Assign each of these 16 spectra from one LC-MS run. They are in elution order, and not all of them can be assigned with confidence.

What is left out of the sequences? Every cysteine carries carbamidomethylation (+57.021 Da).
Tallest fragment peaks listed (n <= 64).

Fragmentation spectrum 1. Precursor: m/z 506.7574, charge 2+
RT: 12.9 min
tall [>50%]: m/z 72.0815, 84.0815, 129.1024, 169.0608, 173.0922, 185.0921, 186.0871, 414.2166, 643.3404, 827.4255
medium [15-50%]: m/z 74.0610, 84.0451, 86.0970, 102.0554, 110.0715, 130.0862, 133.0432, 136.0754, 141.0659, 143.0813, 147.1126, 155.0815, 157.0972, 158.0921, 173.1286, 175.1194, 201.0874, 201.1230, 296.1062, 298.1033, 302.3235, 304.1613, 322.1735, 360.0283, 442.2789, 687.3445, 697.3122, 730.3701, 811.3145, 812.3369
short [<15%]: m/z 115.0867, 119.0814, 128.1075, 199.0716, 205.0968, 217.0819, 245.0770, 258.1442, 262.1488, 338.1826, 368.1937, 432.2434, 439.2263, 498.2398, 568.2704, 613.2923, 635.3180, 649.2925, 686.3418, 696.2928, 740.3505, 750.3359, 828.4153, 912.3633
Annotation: 72.0815 -> Imm-V, 84.0451 -> Imm-E-H2O, 84.0815 -> Imm-K-NH3, 102.0554 -> Imm-E, 129.1024 -> y1-H2O, 130.0862 -> y1-NH3, 147.1126 -> y1, 158.0921 -> a2, 169.0608 -> b2-NH3, 186.0871 -> b2, 258.1442 -> y2-H2O, 322.1735 -> y6 2+, 368.1937 -> internal PNGV, 414.2166 -> y8 2+, 432.2434 -> y4, 498.2398 -> precursor-NH3 2+, 643.3404 -> y6, 730.3701 -> y7, 827.4255 -> y8
Candidate sequences:
1) ANPSPNGVEK [confident]
Probably co-isolated: AEDEETYR, 2+, precursor 506.71. Ions: 175.1194 -> y1, 201.0874 -> b2, 338.1826 -> y2, 439.2263 -> y3, 568.2704 -> y4, 697.3122 -> y5, 812.3369 -> y6

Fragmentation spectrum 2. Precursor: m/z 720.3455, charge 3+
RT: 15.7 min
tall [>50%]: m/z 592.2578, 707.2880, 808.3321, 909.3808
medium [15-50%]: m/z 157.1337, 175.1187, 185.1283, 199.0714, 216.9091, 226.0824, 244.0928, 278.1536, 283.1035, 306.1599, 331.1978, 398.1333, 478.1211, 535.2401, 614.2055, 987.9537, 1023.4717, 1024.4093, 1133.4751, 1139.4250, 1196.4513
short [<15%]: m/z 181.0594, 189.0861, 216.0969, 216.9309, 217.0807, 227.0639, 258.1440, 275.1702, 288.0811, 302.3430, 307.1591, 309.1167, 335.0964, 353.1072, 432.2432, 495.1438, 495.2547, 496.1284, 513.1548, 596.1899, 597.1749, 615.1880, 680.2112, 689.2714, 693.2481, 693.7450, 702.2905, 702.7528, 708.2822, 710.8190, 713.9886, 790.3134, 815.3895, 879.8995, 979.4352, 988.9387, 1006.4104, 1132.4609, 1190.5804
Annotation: 157.1337 -> a2, 185.1283 -> b2, 258.1440 -> y2-NH3, 275.1702 -> y2, 815.3895 -> y16 2+, 879.8995 -> y17 2+, 979.4352 -> y19-NH3 2+, 987.9537 -> y19 2+, 1023.4717 -> y20 2+, 1190.5804 -> y12
Candidate sequences:
1) IASEETNSHGGPTTSNSTIQK [fairly confident]
Probably co-isolated: ENGDDTTDGPCMK, 2+, precursor 720.27. Ions: 244.0928 -> b2, 278.1536 -> y2, 592.2578 -> y5, 808.3321 -> y7, 909.3808 -> y8, 1024.4093 -> y9, 1139.4250 -> y10, 1196.4513 -> y11

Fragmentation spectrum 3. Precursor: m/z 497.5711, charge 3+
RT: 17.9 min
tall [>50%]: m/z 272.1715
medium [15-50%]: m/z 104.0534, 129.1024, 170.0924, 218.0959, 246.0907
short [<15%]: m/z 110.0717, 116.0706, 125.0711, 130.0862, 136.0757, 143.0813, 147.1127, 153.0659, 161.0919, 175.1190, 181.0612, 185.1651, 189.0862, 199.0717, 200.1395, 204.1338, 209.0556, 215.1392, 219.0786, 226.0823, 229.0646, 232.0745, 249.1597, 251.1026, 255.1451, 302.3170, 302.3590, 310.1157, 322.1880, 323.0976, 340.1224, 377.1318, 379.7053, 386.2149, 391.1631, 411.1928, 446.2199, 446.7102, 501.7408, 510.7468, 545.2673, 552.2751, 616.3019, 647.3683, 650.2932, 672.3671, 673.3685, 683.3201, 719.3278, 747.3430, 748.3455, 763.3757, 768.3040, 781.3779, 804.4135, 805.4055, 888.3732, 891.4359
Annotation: 129.1024 -> y1-H2O, 130.0862 -> y1-NH3, 147.1127 -> y1, 204.1338 -> y2, 226.0823 -> b2-H2O, 340.1224 -> b3-H2O, 379.7053 -> y7-H2O 2+, 446.2199 -> y8 2+, 501.7408 -> y9-H2O 2+, 510.7468 -> y9 2+, 647.3683 -> y6, 891.4359 -> y8
Candidate sequences:
1) ENNLEDESLKDGK [leaning]
2) ENNLEDESIKDGK [doubtful]
Leucine and isoleucine cannot be told apart here.
Probably co-isolated: NMMAASDPR, 2+, precursor 496.72. Ions: 175.1190 -> y1, 246.0907 -> b2, 272.1715 -> y2, 377.1318 -> b3, 545.2673 -> y5, 616.3019 -> y6, 747.3430 -> y7

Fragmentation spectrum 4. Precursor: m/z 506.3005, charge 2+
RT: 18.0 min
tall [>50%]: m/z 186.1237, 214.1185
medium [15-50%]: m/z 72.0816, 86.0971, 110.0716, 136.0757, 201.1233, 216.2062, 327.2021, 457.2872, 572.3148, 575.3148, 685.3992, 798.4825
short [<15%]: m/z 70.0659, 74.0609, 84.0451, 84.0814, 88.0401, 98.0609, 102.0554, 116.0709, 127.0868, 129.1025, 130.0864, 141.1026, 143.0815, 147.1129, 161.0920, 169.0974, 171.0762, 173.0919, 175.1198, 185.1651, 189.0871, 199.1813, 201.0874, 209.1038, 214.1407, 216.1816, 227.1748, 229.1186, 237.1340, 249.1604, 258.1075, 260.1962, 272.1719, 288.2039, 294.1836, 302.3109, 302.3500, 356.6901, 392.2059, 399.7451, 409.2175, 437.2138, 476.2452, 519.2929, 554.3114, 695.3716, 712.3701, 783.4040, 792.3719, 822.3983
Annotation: 70.0659 -> Imm-P, 72.0816 -> Imm-V, 84.0814 -> Imm-K-NH3, 86.0971 -> Imm-L/I, 88.0401 -> Imm-D, 175.1198 -> y1, 186.1237 -> a2, 199.1813 -> internal LI-CO, 214.1185 -> b2, 227.1748 -> internal LI, 272.1719 -> y2, 327.2021 -> b3, 399.7451 -> y7 2+, 457.2872 -> y4, 572.3148 -> y5, 685.3992 -> y6, 798.4825 -> y7
Candidate sequences:
1) NVLIDGKPR [confident]
Probably co-isolated: DLAHVTAER, 2+, precursor 506.27. Ions: 229.1186 -> b2, 437.2138 -> b4, 476.2452 -> y4, 575.3148 -> y5, 712.3701 -> y6

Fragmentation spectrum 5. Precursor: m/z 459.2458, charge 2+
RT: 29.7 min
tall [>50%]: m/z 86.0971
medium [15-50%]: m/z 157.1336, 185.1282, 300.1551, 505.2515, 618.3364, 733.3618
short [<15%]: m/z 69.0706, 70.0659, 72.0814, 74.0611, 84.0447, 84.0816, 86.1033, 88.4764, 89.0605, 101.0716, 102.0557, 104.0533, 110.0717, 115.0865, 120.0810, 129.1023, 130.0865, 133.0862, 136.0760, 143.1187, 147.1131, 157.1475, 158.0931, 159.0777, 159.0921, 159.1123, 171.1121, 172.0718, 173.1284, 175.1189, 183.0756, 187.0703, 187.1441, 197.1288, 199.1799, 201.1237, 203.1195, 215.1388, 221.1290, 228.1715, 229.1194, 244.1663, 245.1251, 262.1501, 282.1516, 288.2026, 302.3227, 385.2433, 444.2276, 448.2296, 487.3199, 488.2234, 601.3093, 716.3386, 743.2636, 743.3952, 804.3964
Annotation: 86.0971 -> Imm-L/I, 143.1187 -> internal IG-CO, 157.1336 -> a2, 158.0931 -> y1-NH3, 159.0777 -> internal AD-CO, 159.0921 -> Imm-W, 171.1121 -> internal IG, 175.1189 -> y1, 185.1282 -> b2, 187.0703 -> internal AD, 201.1237 -> internal DI-CO, 229.1194 -> internal DI, 245.1251 -> y2-NH3, 262.1501 -> y2, 300.1551 -> b3, 448.2296 -> y3, 488.2234 -> y4-NH3, 505.2515 -> y4, 601.3093 -> y5-NH3, 618.3364 -> y5, 716.3386 -> y6-NH3, 733.3618 -> y6, 804.3964 -> y7
Candidate sequences:
1) LADIGWSR [confident]

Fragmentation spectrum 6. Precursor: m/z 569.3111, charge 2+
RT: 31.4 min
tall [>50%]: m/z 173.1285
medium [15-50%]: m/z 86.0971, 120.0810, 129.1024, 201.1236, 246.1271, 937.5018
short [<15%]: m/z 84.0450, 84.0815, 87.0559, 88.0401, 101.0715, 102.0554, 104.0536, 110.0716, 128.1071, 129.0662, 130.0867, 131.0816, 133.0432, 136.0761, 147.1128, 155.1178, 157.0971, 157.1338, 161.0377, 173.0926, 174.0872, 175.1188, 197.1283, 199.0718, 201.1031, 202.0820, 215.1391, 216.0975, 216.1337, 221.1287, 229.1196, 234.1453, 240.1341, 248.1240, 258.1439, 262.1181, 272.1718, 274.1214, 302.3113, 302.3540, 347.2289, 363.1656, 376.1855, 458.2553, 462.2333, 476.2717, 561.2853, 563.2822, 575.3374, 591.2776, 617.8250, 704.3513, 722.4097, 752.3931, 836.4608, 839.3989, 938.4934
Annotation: 84.0450 -> Imm-E-H2O, 84.0815 -> Imm-K-NH3, 86.0971 -> Imm-L/I, 87.0559 -> Imm-N, 102.0554 -> Imm-E, 120.0810 -> Imm-F, 129.1024 -> y1-H2O, 130.0867 -> y1-NH3, 147.1128 -> y1, 173.1285 -> a2, 201.1236 -> b2, 216.0975 -> internal TN, 216.1337 -> y2-H2O, 229.1196 -> internal VE, 234.1453 -> y2, 262.1181 -> internal NF, 347.2289 -> y3, 363.1656 -> internal TNF, 376.1855 -> internal FVE, 462.2333 -> internal VTNF, 476.2717 -> y4, 563.2822 -> b5, 575.3374 -> y5, 722.4097 -> y6, 937.5018 -> y8
Candidate sequences:
1) TVTNFVEISK [confident]

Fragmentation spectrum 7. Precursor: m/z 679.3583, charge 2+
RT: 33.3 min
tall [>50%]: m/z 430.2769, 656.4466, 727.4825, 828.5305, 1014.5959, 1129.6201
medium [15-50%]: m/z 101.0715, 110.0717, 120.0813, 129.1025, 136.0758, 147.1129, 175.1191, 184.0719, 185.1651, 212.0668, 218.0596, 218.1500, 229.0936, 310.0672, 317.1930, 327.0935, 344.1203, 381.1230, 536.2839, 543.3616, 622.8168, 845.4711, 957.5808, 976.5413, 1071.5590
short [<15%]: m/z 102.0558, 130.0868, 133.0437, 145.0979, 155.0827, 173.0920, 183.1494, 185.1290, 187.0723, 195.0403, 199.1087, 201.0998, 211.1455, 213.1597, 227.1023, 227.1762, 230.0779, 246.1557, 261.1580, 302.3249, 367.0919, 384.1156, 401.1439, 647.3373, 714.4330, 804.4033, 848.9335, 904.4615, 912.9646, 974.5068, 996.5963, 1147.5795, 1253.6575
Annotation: 102.0558 -> Imm-E, 145.0979 -> internal TA-CO, 155.0827 -> internal TA-H2O, 173.0920 -> internal TA, 175.1191 -> y1, 185.1290 -> internal AL, 187.0723 -> internal GE, 201.0998 -> a2, 212.0668 -> b2-NH3, 227.1762 -> internal LI, 229.0936 -> b2, 230.0779 -> internal ND, 246.1557 -> y2, 317.1930 -> y3, 327.0935 -> b3-NH3, 344.1203 -> b3, 384.1156 -> b4-NH3, 401.1439 -> b4, 430.2769 -> y4, 543.3616 -> y5, 656.4466 -> y6, 727.4825 -> y7, 828.5305 -> y8, 957.5808 -> y9, 1014.5959 -> y10, 1129.6201 -> y11
Candidate sequences:
1) NNDGETALIIAAR [confident]

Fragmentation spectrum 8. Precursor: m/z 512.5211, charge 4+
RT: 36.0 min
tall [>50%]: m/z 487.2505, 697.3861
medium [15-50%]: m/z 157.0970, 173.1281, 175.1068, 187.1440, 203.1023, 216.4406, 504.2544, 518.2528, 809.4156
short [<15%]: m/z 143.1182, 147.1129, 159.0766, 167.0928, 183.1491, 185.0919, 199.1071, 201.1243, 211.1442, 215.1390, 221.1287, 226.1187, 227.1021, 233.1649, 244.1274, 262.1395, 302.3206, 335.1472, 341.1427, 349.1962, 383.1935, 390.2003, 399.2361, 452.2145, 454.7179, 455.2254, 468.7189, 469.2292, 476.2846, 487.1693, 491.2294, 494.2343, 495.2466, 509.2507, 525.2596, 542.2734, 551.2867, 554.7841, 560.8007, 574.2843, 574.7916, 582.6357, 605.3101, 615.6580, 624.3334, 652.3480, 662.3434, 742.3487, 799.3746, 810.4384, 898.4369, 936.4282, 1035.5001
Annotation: 147.1129 -> y1, 175.1068 -> a2, 185.0919 -> b2-H2O, 203.1023 -> b2, 244.1274 -> y4 2+, 262.1395 -> y2, 341.1427 -> internal PQD, 349.1962 -> y6 2+, 390.2003 -> y3, 487.2505 -> y4, 582.6357 -> y16 3+, 615.6580 -> y17 3+, 652.3480 -> y12 2+, 697.3861 -> y6
Candidate sequences:
1) TTVGTFHVAEGHLPIPQDK [fairly confident]

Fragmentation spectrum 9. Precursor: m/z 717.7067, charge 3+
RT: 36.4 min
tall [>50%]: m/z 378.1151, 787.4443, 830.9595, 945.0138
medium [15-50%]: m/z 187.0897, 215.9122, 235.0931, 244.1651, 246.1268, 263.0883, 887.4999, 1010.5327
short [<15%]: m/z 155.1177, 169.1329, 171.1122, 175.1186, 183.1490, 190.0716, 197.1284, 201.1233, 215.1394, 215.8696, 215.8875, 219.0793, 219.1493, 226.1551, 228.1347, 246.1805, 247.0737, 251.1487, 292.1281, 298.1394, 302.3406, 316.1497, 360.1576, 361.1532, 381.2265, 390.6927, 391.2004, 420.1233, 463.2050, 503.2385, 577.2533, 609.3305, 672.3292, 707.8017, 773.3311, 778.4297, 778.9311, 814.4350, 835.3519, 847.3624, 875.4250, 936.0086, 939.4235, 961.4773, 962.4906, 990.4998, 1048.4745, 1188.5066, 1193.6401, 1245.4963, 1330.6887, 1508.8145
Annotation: 197.1284 -> internal LT-H2O, 201.1233 -> internal LS, 215.1394 -> internal LT, 219.0793 -> internal MD-CO, 226.1551 -> y2-H2O, 235.0931 -> a2, 244.1651 -> y2, 247.0737 -> internal MD, 263.0883 -> b2, 298.1394 -> internal DLS-H2O, 316.1497 -> internal DLS, 360.1576 -> internal MDL, 378.1151 -> b3, 381.2265 -> y3, 778.9311 -> y15-NH3 2+, 787.4443 -> y15 2+, 830.9595 -> y16 2+, 887.4999 -> y17 2+, 936.0086 -> y18-H2O 2+, 945.0138 -> y18 2+, 1010.5327 -> y19 2+
Candidate sequences:
1) MMDLSPANRPTAASLLTHPK [fairly confident]

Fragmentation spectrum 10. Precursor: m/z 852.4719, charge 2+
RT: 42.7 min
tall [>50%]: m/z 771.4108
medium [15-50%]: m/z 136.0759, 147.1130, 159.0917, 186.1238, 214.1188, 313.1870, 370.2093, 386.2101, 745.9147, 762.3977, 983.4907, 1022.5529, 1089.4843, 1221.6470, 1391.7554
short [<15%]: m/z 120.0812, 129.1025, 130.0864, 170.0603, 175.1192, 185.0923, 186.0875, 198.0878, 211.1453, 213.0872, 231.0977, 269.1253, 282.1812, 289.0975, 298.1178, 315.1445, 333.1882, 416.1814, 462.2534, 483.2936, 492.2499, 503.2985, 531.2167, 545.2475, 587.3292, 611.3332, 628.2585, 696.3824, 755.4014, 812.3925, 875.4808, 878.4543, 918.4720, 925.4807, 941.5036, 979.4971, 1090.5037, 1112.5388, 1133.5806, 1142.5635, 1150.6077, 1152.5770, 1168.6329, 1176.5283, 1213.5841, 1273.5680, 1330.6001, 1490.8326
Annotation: 120.0812 -> Imm-F, 129.1025 -> y1-H2O, 130.0864 -> y1-NH3, 147.1130 -> y1, 186.1238 -> a2, 214.1188 -> b2, 313.1870 -> b3, 370.2093 -> b4, 416.1814 -> internal GKDD, 462.2534 -> y4, 483.2936 -> b5, 611.3332 -> y11 2+, 696.3824 -> y13 2+, 745.9147 -> y14 2+, 762.3977 -> y7, 875.4808 -> y8, 1022.5529 -> y9, 1133.5806 -> y10-NH3, 1150.6077 -> y10, 1221.6470 -> y11, 1391.7554 -> y13, 1490.8326 -> y14
Candidate sequences:
1) NVVGLAQFIGKDDSIK [confident]
Probably co-isolated: VSWGPSPEDMDDIVR, 2+, precursor 851.89. Ions: 175.1192 -> y1, 1089.4843 -> y9, 1176.5283 -> y10, 1273.5680 -> y11, 1330.6001 -> y12

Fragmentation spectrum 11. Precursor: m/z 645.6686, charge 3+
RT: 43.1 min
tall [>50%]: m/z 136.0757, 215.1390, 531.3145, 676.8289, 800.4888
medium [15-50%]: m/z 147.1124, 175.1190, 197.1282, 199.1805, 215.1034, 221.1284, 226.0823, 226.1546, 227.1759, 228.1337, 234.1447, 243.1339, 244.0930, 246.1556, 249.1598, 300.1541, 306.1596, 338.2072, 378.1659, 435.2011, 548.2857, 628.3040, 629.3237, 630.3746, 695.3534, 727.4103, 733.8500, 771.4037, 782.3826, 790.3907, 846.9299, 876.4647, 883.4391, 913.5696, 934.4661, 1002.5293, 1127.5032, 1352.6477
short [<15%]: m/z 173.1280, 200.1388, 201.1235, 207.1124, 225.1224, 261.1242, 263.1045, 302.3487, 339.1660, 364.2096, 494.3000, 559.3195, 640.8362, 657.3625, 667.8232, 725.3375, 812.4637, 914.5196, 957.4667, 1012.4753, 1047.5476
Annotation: 175.1190 -> y1, 199.1805 -> internal II-CO, 200.1388 -> internal LN-CO, 215.1390 -> a2, 225.1224 -> b2-H2O, 226.1546 -> internal PK, 227.1759 -> internal II, 228.1337 -> internal LN, 243.1339 -> b2, 306.1596 -> y2, 338.2072 -> b3-H2O, 435.2011 -> y3, 548.2857 -> y4, 628.3040 -> y10 2+, 667.8232 -> y11-H2O 2+, 676.8289 -> y11 2+, 695.3534 -> y5, 725.3375 -> y12-NH3 2+, 733.8500 -> y12 2+, 782.3826 -> y6, 790.3907 -> y13 2+, 846.9299 -> y14 2+, 883.4391 -> y7, 1012.4753 -> y8, 1127.5032 -> y9, 1352.6477 -> y11
Candidate sequences:
1) EIILNPKDETSFIEMR [confident]
Probably co-isolated: ENLYNYFISK, 2+, precursor 645.82. Ions: 147.1124 -> y1, 234.1447 -> y2, 244.0930 -> b2, 494.3000 -> y4, 657.3625 -> y5, 771.4037 -> y6, 934.4661 -> y7, 1047.5476 -> y8

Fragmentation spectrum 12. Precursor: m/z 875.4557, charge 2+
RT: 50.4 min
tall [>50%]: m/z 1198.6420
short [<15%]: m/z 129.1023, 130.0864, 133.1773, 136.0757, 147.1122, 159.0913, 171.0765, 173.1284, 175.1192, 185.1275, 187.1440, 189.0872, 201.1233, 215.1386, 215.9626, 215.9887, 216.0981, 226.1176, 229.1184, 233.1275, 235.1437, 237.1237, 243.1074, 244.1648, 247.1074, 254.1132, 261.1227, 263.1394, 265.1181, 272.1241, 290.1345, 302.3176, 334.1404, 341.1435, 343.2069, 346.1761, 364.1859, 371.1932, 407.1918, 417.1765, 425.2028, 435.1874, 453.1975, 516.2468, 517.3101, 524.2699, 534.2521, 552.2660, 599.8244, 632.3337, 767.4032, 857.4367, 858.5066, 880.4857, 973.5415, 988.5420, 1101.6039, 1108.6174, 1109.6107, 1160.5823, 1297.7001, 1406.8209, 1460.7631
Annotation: 136.0757 -> Imm-Y, 171.0765 -> b2-H2O, 175.1192 -> y1, 187.1440 -> internal LT-CO, 189.0872 -> b2, 201.1233 -> internal DL-CO, 215.1386 -> internal LT, 226.1176 -> internal PQ, 229.1184 -> internal DL, 235.1437 -> internal YV-CO, 237.1237 -> internal TY-CO, 247.1074 -> internal TY-H2O, 263.1394 -> internal YV, 265.1181 -> internal TY, 272.1241 -> b3-H2O, 290.1345 -> b3, 341.1435 -> internal PQD, 346.1761 -> internal TYV-H2O, 364.1859 -> internal TYV, 425.2028 -> a4, 435.1874 -> b4-H2O, 453.1975 -> b4, 517.3101 -> y4, 524.2699 -> a5, 534.2521 -> b5-H2O, 552.2660 -> b5, 599.8244 -> y10 2+, 632.3337 -> y5, 858.5066 -> y7, 973.5415 -> y8, 1101.6039 -> y9, 1198.6420 -> y10, 1297.7001 -> y11, 1460.7631 -> y12
Candidate sequences:
1) TSTYVPQDLIDQLTR [confident]

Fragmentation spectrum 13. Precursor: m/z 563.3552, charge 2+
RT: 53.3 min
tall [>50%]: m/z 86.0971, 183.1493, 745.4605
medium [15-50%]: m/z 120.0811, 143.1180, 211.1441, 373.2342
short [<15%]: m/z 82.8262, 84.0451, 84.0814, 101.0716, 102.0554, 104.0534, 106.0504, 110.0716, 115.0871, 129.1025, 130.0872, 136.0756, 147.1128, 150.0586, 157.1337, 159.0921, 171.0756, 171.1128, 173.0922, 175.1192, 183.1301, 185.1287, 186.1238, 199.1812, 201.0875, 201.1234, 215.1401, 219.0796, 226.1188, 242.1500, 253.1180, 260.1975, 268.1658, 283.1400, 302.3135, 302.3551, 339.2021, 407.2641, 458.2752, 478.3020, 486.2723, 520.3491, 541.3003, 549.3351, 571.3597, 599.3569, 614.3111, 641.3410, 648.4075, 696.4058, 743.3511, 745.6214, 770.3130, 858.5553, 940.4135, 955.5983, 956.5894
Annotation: 84.0451 -> Imm-Q-NH3, 84.0814 -> Imm-K-NH3, 86.0971 -> Imm-L/I, 101.0716 -> Imm-Q, 120.0811 -> Imm-F, 129.1025 -> y1-H2O, 130.0872 -> y1-NH3, 143.1180 -> a2, 147.1128 -> y1, 171.1128 -> b2, 183.1493 -> internal LP-CO, 211.1441 -> internal LP, 226.1188 -> internal PQ, 242.1500 -> internal QL, 260.1975 -> y2, 268.1658 -> b3, 339.2021 -> internal LPQ, 373.2342 -> y6 2+, 407.2641 -> y3, 478.3020 -> b5, 486.2723 -> internal PQLF, 520.3491 -> y4, 599.3569 -> internal PQLFL, 648.4075 -> y5, 696.4058 -> internal PLPQLF, 745.4605 -> y6, 955.5983 -> y8
Candidate sequences:
1) GLPLPQLFLK [confident]

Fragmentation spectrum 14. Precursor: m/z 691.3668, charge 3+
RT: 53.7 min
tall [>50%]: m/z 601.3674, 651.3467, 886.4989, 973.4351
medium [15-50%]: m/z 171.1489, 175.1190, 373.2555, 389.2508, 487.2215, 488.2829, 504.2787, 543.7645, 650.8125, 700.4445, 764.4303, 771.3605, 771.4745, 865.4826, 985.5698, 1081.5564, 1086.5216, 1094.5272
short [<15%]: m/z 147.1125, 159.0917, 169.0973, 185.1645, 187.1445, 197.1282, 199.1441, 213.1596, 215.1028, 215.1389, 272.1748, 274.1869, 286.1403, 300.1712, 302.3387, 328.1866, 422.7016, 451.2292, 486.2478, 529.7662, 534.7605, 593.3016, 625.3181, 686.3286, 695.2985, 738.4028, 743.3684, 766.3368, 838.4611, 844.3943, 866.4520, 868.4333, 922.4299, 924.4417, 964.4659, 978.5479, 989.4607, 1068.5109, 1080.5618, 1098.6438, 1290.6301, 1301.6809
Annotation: 175.1190 -> y1, 389.2508 -> y3, 504.2787 -> y4, 651.3467 -> y5, 764.4303 -> y6, 865.4826 -> y7, 868.4333 -> b9, 1094.5272 -> b11
Candidate sequences:
1) SGGTFLHAPPEITLFDTLR [fairly confident]

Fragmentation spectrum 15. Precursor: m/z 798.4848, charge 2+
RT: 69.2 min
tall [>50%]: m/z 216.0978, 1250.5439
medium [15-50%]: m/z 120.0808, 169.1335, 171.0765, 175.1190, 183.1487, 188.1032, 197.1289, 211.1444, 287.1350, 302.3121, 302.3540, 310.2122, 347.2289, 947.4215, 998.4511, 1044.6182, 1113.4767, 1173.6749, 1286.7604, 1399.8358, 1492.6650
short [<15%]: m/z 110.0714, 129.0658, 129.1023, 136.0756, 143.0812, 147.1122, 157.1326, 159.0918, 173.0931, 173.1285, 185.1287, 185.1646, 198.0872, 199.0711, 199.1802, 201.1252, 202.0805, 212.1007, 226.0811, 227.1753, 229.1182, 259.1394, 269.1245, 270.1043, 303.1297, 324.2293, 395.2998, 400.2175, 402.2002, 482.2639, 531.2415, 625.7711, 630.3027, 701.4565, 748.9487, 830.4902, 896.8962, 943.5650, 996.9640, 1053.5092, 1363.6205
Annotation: 129.1023 -> y1-H2O, 147.1122 -> y1, 169.1335 -> a2, 197.1289 -> b2, 310.2122 -> b3, 324.2293 -> internal PII, 347.2289 -> y3, 701.4565 -> y6, 748.9487 -> y13 2+, 830.4902 -> y7, 943.5650 -> y8, 1044.6182 -> y9, 1173.6749 -> y10, 1286.7604 -> y11, 1399.8358 -> y12
Candidate sequences:
1) VPIIETLEQLLSIK [confident]
Probably co-isolated: NTALVTNSVEIHDSNNMVFMR, 3+, precursor 798.05. Ions: 175.1190 -> y1, 216.0978 -> b2, 287.1350 -> b3, 400.2175 -> b4, 998.4511 -> y8, 1113.4767 -> y9, 1250.5439 -> y10, 1363.6205 -> y11, 1492.6650 -> y12

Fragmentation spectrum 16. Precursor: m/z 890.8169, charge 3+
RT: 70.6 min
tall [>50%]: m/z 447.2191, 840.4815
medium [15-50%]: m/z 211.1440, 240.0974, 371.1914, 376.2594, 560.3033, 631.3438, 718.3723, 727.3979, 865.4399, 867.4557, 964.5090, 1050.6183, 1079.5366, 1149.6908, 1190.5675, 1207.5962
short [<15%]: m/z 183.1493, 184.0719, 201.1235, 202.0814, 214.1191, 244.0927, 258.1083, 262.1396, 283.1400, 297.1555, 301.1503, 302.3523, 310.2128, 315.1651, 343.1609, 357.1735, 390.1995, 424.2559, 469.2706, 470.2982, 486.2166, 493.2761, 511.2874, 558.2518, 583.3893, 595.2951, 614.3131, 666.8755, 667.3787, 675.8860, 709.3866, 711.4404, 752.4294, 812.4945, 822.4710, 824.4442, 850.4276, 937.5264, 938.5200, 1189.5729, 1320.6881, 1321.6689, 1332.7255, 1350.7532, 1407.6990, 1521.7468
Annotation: 183.1493 -> internal IP-CO, 184.0719 -> internal NS-H2O, 201.1235 -> internal SL, 202.0814 -> internal NS, 211.1440 -> internal IP, 214.1191 -> internal VN, 240.0974 -> b2-H2O, 244.0927 -> internal QD, 258.1083 -> b2, 262.1396 -> y2, 283.1400 -> internal VNS-H2O, 297.1555 -> internal NSL-H2O, 301.1503 -> internal VNS, 310.2128 -> internal PIV, 315.1651 -> internal NSL, 343.1609 -> internal QDV, 357.1735 -> internal QID, 371.1914 -> b3, 390.1995 -> y3, 424.2559 -> internal PIVN, 447.2191 -> y4, 469.2706 -> b8 2+, 470.2982 -> internal IDKL, 486.2166 -> b4, 511.2874 -> internal PIVNS, 560.3033 -> y5, 595.2951 -> y11-H2O 2+, 614.3131 -> b5, 631.3438 -> y6, 666.8755 -> b12-H2O 2+, 667.3787 -> b12-H2O 2+ iso1, 675.8860 -> b12 2+, 709.3866 -> b6-H2O, 718.3723 -> y7, 727.3979 -> b6, 822.4710 -> b7-H2O, 840.4815 -> b7, 865.4399 -> y8, 867.4557 -> y16 2+, 937.5264 -> b8, 964.5090 -> y9, 1050.6183 -> b9, 1079.5366 -> y10, 1149.6908 -> b10, 1189.5729 -> y11-H2O, 1190.5675 -> y11-NH3, 1207.5962 -> y11, 1320.6881 -> y12, 1350.7532 -> b12, 1407.6990 -> y13, 1521.7468 -> y14
Candidate sequences:
1) [+42.0106]-SQIDKLIPIVNSLQDVFSAIGQDK [confident]

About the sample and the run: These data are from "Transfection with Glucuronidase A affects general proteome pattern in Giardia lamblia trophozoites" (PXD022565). The sample was taken from Giardia duodenalis assemblage B. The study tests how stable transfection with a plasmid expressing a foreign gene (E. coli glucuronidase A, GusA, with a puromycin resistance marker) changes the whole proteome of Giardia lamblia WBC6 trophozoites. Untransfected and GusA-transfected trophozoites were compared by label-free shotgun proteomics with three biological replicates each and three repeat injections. Sample details: strain: WBC6; material: trophozoites; genotype: wild type (untransfected); medium: modified TYI-S-33. Protease: trypsin. Mass spectrometer: Q Exactive HF. Fragmentation method: HCD.